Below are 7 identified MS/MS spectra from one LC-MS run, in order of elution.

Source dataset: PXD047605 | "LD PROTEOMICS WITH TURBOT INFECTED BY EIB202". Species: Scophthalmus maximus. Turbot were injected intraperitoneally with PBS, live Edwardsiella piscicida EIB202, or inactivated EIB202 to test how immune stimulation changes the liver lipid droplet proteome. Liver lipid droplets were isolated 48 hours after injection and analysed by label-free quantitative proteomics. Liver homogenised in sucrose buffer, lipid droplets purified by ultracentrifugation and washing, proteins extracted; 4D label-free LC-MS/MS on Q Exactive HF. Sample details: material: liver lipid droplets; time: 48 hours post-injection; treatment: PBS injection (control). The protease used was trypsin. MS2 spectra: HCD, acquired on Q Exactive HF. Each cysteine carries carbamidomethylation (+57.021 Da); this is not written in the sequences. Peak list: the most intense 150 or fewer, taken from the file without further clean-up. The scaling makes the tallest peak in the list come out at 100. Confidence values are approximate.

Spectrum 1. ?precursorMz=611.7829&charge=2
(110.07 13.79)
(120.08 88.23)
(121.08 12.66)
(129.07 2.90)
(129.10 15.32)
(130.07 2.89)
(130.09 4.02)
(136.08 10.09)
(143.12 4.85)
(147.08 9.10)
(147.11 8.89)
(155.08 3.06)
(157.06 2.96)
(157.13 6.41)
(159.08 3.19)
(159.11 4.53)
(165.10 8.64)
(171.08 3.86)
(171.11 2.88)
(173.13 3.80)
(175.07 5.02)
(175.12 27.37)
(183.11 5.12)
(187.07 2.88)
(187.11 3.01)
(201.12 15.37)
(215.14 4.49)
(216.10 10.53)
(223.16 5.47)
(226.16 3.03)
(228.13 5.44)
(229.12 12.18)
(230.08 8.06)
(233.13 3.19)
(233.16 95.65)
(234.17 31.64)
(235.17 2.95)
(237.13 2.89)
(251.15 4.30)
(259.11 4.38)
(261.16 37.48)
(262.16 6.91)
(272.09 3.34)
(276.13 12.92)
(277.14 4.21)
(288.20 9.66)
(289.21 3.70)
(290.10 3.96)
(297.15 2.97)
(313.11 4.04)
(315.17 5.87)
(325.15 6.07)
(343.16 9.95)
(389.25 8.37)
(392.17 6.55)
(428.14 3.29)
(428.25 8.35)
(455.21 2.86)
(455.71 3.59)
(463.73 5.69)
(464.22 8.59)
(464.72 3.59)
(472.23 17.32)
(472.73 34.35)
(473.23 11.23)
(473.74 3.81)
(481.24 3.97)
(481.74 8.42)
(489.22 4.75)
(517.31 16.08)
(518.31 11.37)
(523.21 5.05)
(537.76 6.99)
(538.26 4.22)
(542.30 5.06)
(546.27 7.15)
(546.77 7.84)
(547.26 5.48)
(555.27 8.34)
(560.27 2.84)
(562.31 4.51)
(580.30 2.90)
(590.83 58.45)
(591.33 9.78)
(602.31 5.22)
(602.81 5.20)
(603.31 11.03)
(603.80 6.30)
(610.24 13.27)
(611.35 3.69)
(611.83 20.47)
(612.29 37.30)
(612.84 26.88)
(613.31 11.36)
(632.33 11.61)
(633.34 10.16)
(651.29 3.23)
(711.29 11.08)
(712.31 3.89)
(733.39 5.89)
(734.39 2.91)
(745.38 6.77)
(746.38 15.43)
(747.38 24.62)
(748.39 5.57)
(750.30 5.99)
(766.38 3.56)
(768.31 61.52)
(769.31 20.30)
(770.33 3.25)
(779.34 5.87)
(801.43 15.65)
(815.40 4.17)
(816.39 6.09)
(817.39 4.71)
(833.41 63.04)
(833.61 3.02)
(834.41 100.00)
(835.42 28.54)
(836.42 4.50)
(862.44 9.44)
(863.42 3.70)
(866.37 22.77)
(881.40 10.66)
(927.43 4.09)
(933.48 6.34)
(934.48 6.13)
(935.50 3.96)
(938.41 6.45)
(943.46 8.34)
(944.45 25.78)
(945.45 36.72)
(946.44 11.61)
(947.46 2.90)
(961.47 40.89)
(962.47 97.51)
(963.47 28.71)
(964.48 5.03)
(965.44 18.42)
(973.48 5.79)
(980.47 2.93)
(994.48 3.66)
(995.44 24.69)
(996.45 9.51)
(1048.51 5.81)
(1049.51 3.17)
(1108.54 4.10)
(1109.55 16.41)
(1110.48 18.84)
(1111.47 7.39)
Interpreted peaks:
768.31	y7
175.12	y1
995.44	y10
769.31	y7 isotope
711.29	y6
881.40	y8
996.45	y10 isotope
392.17	y3
938.41	y9
325.15	b4-NH3
750.30	y7-H2O
228.13	b2
523.21	y4
489.22	y10-H2O++
First choice: LNGGLGTSMGCR
P(correct): 90%
Competing matches: n/a
Calculated monoisotopic mass: 1221.5594 Da; Backbone bonds with an ion: 8 of 11
Further peaks fit a co-eluting peptide: LFQSNDQTLR, 2+, precursor 611.32. Ions: b2 261.16, y2 288.20, y3 389.25, y4 517.31, y5 632.33, y6 746.38, y7 833.41, y8 961.47, y9 1108.54

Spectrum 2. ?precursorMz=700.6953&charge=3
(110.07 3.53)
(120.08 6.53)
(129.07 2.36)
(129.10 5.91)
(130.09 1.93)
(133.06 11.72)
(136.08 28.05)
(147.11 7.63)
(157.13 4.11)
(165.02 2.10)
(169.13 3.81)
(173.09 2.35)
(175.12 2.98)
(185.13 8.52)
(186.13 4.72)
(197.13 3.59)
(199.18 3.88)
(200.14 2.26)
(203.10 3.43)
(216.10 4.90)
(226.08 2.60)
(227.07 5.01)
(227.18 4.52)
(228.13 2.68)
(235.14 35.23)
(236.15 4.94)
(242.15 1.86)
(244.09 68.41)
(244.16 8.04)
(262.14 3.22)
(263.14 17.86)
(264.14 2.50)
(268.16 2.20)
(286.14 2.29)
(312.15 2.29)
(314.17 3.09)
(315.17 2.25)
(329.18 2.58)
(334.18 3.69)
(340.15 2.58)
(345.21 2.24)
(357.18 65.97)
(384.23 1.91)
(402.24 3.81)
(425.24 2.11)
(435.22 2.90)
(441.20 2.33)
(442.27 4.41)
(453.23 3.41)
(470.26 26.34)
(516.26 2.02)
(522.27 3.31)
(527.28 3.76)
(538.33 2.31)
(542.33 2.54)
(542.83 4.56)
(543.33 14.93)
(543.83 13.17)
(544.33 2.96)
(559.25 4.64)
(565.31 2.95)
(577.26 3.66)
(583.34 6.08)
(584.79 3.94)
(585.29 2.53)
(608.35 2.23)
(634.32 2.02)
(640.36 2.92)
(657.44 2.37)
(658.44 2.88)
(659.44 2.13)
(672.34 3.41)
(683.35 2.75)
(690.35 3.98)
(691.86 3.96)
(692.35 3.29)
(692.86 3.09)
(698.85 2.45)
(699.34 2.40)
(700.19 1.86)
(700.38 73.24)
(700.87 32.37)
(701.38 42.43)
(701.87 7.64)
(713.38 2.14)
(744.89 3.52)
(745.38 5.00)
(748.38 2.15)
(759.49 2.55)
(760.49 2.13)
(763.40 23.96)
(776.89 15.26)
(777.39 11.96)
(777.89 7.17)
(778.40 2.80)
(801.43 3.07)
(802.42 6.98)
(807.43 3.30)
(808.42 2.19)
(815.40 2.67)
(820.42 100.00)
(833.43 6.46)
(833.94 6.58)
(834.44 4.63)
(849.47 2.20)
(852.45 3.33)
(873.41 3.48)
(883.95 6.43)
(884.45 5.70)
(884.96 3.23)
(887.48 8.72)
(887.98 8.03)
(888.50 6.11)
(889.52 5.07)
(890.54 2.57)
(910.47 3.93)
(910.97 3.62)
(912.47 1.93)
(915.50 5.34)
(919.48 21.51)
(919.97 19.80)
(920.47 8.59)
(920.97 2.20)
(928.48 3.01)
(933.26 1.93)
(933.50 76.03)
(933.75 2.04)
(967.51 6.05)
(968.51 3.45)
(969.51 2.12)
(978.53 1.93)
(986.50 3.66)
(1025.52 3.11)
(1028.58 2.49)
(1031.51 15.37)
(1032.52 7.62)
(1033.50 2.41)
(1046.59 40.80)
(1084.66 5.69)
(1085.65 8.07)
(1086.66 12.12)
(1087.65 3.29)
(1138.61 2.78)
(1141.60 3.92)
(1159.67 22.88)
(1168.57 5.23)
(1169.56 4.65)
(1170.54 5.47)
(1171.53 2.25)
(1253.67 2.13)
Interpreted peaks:
235.14	a2
136.08	Y immonium
919.48	y16++
919.97	y16++ isotope
263.14	b2
1031.51	y8
776.89	y13++
777.39	y13++ isotope
887.48	y16-CH4SO++
920.47	y16++ 2nd isotope
887.98	y16-CH4SO++ isotope
1032.52	y8 isotope
777.89	y13++ 2nd isotope
120.08	F immonium
833.43	b8
883.95	y15++
967.51	y8-CH4SO
884.45	y15++ isotope
1168.57	y9
236.15	a2 isotope
834.44	b8 isotope
584.79	y9++
910.47	y16-H2O++
334.18	b3
910.97	y16-H2O++ isotope
110.07	H immonium
744.89	y13-CH4SO++
968.51	y8-CH4SO isotope
884.96	y15++ 2nd isotope
175.12	y1
640.36	b12++
435.22	b4
778.40	b14-H2O++
585.29	y9++ isotope
264.14	b2 isotope
698.85	y11++
286.14	GVE internal
920.97	y16++ 3rd isotope
748.38	y12++
969.51	y8-CH4SO 2nd isotope
634.32	y10++
516.26	y8++
First choice: YVATLGVEVHPLM(ox)FHTNR
P(correct): 99%
Competing matches: n/a
Calculated monoisotopic mass: 2099.0622 Da; Backbone bonds with an ion: 11 of 17

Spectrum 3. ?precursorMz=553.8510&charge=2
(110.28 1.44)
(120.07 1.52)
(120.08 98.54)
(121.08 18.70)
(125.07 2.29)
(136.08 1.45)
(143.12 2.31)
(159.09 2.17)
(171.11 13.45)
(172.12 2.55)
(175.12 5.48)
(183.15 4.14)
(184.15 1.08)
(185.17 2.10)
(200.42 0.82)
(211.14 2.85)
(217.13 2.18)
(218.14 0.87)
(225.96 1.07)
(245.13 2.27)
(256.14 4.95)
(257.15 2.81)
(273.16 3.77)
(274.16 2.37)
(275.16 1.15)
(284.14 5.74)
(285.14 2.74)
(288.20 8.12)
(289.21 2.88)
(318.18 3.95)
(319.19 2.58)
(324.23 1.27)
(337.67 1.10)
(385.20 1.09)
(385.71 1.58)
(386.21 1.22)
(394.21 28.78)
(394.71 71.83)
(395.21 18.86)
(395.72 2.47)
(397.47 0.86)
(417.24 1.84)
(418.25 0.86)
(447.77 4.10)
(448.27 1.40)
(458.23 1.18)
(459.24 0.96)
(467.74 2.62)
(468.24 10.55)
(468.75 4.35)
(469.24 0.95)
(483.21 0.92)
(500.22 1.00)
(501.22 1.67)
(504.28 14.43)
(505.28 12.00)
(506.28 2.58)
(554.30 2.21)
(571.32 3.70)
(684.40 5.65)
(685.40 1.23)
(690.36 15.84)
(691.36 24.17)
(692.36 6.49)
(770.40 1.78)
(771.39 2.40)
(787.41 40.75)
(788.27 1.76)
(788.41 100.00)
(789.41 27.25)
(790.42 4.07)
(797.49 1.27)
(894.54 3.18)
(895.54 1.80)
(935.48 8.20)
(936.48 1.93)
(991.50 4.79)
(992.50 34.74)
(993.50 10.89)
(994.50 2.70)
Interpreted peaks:
684.40	y6
175.12	y1
447.77	y8++
571.32	y5
894.54	y8
185.17	a2
895.54	y8 isotope
448.27	y8++ isotope
797.49	y7
685.40	y6 isotope
458.23	y4
First choice: LVPLLLAPDR
P(correct): 90%
Competing matches: n/a
Calculated monoisotopic mass: 1105.6859 Da; Backbone bonds with an ion: 6 of 9

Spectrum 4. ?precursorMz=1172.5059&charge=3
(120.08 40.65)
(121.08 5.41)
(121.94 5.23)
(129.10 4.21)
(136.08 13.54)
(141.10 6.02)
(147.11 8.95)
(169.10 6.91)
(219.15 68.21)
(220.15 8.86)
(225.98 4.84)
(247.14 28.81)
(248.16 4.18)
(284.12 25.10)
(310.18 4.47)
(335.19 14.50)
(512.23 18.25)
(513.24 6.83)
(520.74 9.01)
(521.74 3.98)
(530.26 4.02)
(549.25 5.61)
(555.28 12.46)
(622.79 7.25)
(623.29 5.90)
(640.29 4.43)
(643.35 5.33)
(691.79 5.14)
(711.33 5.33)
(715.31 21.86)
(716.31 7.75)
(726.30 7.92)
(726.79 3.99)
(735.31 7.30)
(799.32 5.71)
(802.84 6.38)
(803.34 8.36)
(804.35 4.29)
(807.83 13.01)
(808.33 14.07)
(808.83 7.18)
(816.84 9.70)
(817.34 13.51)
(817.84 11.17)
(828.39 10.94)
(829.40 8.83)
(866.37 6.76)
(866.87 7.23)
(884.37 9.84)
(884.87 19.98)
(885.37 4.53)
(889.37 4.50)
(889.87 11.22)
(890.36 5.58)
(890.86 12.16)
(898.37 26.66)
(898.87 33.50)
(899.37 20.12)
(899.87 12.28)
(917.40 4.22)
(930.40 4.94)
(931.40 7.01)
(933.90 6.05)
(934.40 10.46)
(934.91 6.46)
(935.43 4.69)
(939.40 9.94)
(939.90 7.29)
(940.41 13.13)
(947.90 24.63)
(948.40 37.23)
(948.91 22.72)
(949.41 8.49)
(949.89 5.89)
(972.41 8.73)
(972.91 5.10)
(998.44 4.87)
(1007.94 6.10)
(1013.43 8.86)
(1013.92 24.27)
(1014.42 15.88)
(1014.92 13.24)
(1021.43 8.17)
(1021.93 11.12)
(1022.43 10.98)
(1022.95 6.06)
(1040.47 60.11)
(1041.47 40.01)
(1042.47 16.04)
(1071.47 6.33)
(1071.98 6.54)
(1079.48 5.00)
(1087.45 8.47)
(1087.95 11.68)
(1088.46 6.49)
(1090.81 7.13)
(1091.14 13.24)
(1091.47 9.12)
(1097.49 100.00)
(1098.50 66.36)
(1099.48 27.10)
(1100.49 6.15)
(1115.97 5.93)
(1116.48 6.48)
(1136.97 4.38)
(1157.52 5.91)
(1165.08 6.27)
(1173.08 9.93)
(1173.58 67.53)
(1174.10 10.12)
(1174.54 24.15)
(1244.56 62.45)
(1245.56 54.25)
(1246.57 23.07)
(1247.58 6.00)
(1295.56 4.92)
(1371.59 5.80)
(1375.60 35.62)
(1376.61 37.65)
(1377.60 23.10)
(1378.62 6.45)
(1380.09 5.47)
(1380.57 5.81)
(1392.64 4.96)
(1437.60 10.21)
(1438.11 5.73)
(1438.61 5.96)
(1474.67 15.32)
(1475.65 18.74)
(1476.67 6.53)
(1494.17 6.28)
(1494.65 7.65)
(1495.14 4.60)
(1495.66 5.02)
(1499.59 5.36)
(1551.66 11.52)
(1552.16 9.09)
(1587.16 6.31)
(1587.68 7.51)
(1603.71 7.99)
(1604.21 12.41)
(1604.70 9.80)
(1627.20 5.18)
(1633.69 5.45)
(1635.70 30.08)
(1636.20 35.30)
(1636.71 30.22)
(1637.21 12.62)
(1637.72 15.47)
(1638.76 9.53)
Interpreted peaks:
1097.49	y10
219.15	a2
1098.50	y10 isotope
1244.56	y11
1040.47	y9
1245.56	y11 isotope
120.08	F immonium
1041.47	y9 isotope
1376.61	y12 isotope
1375.60	y12
247.14	b2
284.12	PAD internal
715.31	y6
512.23	y9-NH3++
1042.47	y9 2nd isotope
1474.67	y13
335.19	y3
136.08	Y immonium
555.28	y5
1021.93	b18++ isotope
1022.43	b18++ 2nd isotope
828.39	y7
520.74	y9++
147.11	y1
220.15	a2 isotope
829.40	y7 isotope
1021.43	b18++
716.31	y6 isotope
622.79	y11++
931.40	b17-NH3++
169.10	PA internal
513.24	SYYV internal
141.10	PA-CO internal
623.29	y11++ isotope
549.25	y10++
121.08	F immonium isotope
643.35	b6
1079.48	y10-H2O
935.43	y16-H2O++
640.29	PADLDQ internal
129.10	y1-H2O
248.16	y2
530.26	b5
First choice: VFPADLDQANM(ox)HGESSYYVMFGPDICGYSTK
P(correct): 90%
Competing matches: n/a
Calculated monoisotopic mass: 3514.5156 Da; Backbone bonds with an ion: 14 of 30

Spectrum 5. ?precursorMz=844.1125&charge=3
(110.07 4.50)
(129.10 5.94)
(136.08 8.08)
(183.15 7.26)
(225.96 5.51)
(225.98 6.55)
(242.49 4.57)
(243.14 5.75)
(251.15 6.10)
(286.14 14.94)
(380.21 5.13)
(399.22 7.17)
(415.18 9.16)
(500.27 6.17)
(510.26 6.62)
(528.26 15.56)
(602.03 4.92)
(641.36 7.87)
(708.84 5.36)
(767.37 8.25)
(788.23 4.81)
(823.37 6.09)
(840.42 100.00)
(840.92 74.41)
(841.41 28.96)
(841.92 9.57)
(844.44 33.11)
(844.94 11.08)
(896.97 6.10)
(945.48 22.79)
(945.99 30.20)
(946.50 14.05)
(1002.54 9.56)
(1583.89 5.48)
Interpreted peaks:
840.42	y14++
840.92	y14++ isotope
945.99	y16++ isotope
841.41	y14++ 2nd isotope
945.48	y16++
528.26	b5
286.14	b3
841.92	y14++ 3rd isotope
767.37	PPWEEK internal
641.36	b6
399.22	b4
510.26	b5-H2O
896.97	y15++
129.10	y1-H2O
243.14	IE internal
First choice: GDLIEIPLPPWEEKPDEPTNIK
P(correct): 90%
Competing matches: n/a
Calculated monoisotopic mass: 2529.3003 Da; Backbone bonds with an ion: 6 of 21; Protein match: Succinate dehydrogenase assembly factor 2, mitochondrial (SDHAF2, A0A6A4T9R3); Species: Scophthalmus maximus

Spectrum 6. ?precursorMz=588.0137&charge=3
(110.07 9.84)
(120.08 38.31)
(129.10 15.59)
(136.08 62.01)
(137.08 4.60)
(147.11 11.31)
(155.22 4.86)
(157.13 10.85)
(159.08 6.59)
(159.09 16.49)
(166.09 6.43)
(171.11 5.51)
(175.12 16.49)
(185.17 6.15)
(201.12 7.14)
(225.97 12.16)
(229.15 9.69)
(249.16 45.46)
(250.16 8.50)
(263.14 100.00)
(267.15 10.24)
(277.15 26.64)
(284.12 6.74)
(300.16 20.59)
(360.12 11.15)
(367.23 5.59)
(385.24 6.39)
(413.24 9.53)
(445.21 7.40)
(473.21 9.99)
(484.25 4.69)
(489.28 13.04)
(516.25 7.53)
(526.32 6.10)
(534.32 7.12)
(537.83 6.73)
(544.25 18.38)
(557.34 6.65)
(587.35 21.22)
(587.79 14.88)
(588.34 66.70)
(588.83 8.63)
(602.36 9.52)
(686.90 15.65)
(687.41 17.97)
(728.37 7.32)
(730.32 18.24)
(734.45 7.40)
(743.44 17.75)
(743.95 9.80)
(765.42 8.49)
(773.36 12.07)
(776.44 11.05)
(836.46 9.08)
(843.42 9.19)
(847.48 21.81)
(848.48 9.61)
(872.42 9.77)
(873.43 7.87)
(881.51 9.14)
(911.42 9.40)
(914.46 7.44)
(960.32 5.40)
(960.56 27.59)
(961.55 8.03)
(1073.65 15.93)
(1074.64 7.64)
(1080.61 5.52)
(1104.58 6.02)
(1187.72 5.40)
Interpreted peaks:
136.08	Y immonium
249.16	a2
960.56	y8
277.15	b2
847.48	y7
300.16	IGE internal
687.41	y12++ isotope
743.44	y13++
1073.65	y9
686.90	y12++
129.10	y1-H2O
147.11	y1
776.44	y6
110.07	H immonium
743.95	y13++ isotope
848.48	y7 isotope
413.24	IGEI internal
881.51	precursor++
250.16	a2 isotope
534.32	y4
137.08	Y immonium isotope
First choice: IYIGEIILALEHLHK
P(correct): 99%
Competing matches: n/a
Calculated monoisotopic mass: 1761.0189 Da; Backbone bonds with an ion: 8 of 14

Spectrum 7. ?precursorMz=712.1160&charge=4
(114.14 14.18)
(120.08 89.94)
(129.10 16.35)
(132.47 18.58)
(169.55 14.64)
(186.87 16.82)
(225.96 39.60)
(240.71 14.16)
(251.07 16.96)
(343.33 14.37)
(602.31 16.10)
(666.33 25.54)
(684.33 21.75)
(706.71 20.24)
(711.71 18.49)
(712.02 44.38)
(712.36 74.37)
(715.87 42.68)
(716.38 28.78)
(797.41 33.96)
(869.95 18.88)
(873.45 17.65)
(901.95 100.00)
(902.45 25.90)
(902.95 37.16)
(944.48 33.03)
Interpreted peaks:
901.95	y15++
120.08	F immonium
715.87	y11++
902.95	y15++ 2nd isotope
797.41	b7
944.48	b8
902.45	y15++ isotope
666.33	y10++
684.33	b6
869.95	b16-NH3++
873.45	y14++
602.31	y9++
First choice: DKEPDVLFVGDSLVQLM(ox)HQFGIWR
P(correct): 90%
Competing matches: n/a
Calculated monoisotopic mass: 2844.4269 Da; Backbone bonds with an ion: 8 of 23; Protein match: Platelet-activating factor acetylhydrolase IB subunit alpha1 (pafah1b3, A0A2U9AXC7); Species: Scophthalmus maximus